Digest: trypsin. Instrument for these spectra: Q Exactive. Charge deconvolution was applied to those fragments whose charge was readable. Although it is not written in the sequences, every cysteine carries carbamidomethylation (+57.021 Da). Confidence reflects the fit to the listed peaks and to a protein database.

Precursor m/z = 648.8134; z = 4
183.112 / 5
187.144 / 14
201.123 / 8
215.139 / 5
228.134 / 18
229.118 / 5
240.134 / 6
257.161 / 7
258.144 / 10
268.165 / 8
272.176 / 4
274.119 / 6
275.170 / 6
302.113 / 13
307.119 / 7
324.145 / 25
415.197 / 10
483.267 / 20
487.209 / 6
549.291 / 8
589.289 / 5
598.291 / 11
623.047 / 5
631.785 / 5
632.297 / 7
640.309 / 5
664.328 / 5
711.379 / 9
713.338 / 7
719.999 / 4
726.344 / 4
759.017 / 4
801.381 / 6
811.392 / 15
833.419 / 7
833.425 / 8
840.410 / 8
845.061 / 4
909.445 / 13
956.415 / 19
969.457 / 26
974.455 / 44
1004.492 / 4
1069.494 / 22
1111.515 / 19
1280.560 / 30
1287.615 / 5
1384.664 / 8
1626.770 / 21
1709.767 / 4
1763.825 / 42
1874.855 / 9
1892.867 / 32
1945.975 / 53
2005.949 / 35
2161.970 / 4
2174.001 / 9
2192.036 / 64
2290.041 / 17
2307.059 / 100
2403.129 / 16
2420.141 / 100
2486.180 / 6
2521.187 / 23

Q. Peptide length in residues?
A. 22 residues in total.

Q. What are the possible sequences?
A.
- ATLDWLEHNQSAEKEEIDAHQK [99%]

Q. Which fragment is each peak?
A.
mz,ion
2420.141,y20+
2307.059,y19+
2192.036,y18+
1763.825,y15+
2005.949,y17+
1892.867,y16+
969.457,y8+
2521.187,y21+
1626.770,y14+
483.267,y4+
2290.041,y19-NH3+
2403.129,y20-NH3+
811.392,b7-H2O+
187.144,internal TL-CO
302.113,internal DW
598.291,y5+
415.197,internal LDW
258.144,y2-NH3+
2174.001,y18-H2O+
711.379,y6+
1874.855,y16-H2O+
268.165,b3-H2O+
840.410,y7+
1384.664,y12+
201.123,internal LD-CO
257.161,y2-H2O+
275.170,y2+
274.119,internal DW-CO
229.118,internal LD
215.139,internal TL
640.309,y11-H2O++